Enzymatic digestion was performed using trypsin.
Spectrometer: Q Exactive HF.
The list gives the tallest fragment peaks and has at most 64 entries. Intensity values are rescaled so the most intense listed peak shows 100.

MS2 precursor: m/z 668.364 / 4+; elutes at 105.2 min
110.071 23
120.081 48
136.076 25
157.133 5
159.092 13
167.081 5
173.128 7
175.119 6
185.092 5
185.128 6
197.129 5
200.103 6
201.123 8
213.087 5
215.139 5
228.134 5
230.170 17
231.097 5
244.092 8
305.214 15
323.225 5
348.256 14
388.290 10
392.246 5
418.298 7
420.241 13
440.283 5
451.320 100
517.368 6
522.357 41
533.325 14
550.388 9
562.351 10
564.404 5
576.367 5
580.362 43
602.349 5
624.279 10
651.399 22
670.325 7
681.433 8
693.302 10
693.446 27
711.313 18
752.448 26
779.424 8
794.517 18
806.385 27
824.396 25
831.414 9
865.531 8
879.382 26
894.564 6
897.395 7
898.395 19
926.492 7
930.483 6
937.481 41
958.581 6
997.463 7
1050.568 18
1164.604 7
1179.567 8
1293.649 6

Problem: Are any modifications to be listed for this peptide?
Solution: Affirmative: acetylation on the N-terminus and a TMTpro tag on K21.

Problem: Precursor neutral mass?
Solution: The value is 2669.427 Da, the product of (m/z − 1.00728) and 4.

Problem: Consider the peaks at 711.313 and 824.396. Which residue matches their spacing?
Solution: Between the peaks lies a gap of 113.083, matching leucine or isoleucine (L/I), for which the residue mass is 113.084.

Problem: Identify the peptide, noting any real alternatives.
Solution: (ac)-MELAHSLLLNEEALAQITEAK(tmtpro)
Conf.: 99%

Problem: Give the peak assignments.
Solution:
imm(H)	110.07
internal LA-CO	157.13
internal SL-CO	173.13
internal LA	185.13
internal IT-H2O	197.13
internal AQ	200.10
internal SL	201.12
internal TE-H2O	213.09
internal IT	215.14
internal LN	228.13
internal TE	231.10
internal NE	244.09
tag ion	305.21
y1	451.32
y2	522.36
b5	624.28
y3	651.40
b6-H2O	693.30
b6	711.31
y4	752.45
b7-H2O	806.39
b7	824.40
y5	865.53
b8	937.48
b9	1050.57
b10	1164.60
b11	1293.65

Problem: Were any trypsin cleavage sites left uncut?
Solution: No missed cleavages.